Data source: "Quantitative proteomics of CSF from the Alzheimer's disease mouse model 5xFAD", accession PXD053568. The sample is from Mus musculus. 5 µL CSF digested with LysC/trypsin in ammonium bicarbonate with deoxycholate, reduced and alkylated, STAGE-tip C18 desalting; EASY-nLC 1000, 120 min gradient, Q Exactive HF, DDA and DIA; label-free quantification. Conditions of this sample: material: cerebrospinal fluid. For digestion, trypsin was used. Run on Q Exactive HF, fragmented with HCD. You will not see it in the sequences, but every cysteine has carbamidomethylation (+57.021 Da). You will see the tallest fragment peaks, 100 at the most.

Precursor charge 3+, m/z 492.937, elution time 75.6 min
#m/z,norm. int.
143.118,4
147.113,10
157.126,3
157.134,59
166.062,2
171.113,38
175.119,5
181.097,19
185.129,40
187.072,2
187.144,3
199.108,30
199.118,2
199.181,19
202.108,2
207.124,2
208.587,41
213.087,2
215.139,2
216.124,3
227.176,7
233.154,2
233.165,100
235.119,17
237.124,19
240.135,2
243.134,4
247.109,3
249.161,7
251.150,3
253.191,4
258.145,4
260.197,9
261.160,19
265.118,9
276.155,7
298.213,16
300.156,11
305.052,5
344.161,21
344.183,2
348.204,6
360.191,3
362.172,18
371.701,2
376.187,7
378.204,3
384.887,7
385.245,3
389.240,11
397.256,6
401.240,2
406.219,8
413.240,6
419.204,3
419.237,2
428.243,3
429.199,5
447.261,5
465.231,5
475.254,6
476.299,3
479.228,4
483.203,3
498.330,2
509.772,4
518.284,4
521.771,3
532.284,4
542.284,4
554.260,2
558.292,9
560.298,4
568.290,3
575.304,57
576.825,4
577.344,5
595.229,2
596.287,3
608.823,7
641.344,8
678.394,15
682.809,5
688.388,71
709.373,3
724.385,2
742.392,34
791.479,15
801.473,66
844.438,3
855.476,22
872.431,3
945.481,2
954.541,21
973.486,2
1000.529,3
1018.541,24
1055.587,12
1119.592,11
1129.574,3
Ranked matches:
- FLPTYLTM(+15.99)PHIK [99%]
Mods: oxidation on M8; Intensity explained: 37%; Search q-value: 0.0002; From protein: Plasma protease C1 inhibitor (Serping1, P97290); Protein's organism: Mus musculus; Neutral mass: 1475.789 Da
Assigned peaks: 233.165 a2, 742.392 y6, 1018.541 y8, 855.476 y7, 344.161 int PTY-H2O, 954.541 y8-CH4SO, 261.160 b2, 362.172 int PTY, 791.479 y7-CH4SO, 678.394 y6-CH4SO, 1055.587 y9-CH4SO, 1119.592 y9, 147.113 y1, 260.197 y2, 406.219 y10³⁺, 641.344 y5, 608.823 y10²⁺, 397.256 y3, 475.254 int LPTY, 348.204 int PHI, 577.344 y5-CH4SO, 576.825 y10-CH4SO²⁺, 509.772 y8²⁺, 560.298 y9²⁺, 428.243 y7²⁺, 476.299 y4-H2O, 483.203 int TM(+15.99)PH, 1000.529 y8-H2O, 378.204 int TYL, 360.191 int TYL-H2O, 419.237 y7-H2O²⁺, 724.385 y6-H2O, 371.701 y6²⁺